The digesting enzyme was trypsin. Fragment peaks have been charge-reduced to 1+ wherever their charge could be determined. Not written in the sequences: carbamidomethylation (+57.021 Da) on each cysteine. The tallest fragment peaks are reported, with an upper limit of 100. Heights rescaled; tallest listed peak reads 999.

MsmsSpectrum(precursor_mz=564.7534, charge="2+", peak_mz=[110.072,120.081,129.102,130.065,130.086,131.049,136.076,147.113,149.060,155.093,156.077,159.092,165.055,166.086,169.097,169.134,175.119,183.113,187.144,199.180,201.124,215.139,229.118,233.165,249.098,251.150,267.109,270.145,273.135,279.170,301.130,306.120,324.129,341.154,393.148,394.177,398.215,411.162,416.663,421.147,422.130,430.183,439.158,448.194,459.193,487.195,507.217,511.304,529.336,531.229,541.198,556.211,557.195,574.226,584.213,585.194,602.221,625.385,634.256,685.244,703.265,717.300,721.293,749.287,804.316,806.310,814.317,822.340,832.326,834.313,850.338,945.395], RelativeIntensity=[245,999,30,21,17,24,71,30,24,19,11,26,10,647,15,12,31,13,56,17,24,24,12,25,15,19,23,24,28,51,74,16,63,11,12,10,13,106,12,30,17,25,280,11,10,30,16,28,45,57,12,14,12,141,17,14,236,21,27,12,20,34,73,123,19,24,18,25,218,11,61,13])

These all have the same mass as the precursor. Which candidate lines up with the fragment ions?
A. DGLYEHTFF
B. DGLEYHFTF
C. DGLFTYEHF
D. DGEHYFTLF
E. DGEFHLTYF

Answer: D
b and y ions with a match: 1 for A, 1 for B, 1 for C, 6 for D and 1 for E.

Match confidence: 0.99
Fragment ions: 110.072 (immonium H), 120.081 (immonium F), 136.076 (immonium Y), 166.086 (y1), 187.144 (internal TL-CO), 215.139 (internal TL), 249.098 (internal EH-H2O), 267.109 (internal EH), 273.135 (internal HY-CO), 279.170 (y2), 301.130 (internal HY), 306.120 (internal GEH-H2O), 324.129 (internal GEH), 411.162 (a4), 416.663 (b7-H2O 2+), 421.147 (b4-H2O), 439.158 (b4), 487.195 (internal GEHY), 574.226 (a5), 584.213 (b5-H2O), 602.221 (b5), 721.293 (a6), 749.287 (b6), 822.340 (a7), 832.326 (b7-H2O), 850.338 (b7)